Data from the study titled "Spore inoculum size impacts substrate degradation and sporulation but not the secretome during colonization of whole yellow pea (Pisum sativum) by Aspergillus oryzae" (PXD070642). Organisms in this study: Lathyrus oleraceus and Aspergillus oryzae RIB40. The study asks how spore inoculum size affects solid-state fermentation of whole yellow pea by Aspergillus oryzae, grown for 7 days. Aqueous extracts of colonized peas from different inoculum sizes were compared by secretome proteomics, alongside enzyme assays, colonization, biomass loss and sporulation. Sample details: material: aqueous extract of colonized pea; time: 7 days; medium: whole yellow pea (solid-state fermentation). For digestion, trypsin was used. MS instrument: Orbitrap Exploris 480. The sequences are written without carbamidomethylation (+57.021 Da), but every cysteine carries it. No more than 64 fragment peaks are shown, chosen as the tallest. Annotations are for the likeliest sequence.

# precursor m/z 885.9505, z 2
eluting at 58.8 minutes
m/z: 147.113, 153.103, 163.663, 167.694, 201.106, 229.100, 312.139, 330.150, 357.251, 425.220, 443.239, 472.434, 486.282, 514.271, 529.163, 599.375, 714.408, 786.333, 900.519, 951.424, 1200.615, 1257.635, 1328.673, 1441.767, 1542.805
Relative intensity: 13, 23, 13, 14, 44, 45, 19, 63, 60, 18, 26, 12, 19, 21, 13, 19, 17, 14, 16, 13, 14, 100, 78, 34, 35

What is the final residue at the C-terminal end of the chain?
K, lysine.

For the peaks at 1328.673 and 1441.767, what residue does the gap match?
Gap: 113.094 | Match: leucine or isoleucine (L/I) | Residue mass: 113.084

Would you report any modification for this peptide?
Nope.

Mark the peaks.
ion	m/z
y1	147.113
y3	357.251
y5	599.375
y6	714.408
y11	1200.615
y12	1257.635
y13	1328.673
y14	1441.767
y15	1542.805
b2	229.100
b3	330.150
b4	443.239
b5	514.271
b3-H2O	312.139
b4-H2O	425.220
a2	201.106

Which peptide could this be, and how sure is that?
PMTLAGGNESVDLEPIK
Confidence in the match: 99%
Other possibilities: none found